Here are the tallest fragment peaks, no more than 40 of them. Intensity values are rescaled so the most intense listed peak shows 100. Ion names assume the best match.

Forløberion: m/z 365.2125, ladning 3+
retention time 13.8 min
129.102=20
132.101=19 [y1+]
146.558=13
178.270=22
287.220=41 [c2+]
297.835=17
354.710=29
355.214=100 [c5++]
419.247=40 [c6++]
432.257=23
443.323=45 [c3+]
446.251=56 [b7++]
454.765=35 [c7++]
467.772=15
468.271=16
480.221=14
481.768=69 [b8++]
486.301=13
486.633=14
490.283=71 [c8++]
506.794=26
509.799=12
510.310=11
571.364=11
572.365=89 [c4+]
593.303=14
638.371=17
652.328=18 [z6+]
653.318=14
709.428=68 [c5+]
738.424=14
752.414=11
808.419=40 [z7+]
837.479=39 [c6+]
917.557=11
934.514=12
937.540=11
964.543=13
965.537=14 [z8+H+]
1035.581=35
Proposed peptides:
1. IRREHQAAL - firm, 99%
Elemental formula: C46H80N18O13
Error: +0.4 ppm
Explained intensity: 65%
From protein: Abnormal spindle-like microcephaly-associated protein (ASPM, Q8IZT6)
Residues: 1894-1902
Species: Homo sapiens

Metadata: The analysed material came from Homo sapiens. Sample details: clinical group: acute myeloid leukemia; extract: HLA-bound peptides (immunoprecipitation). Digestion: none; peptides measured without protease treatment. Fragmentation method: EThcD.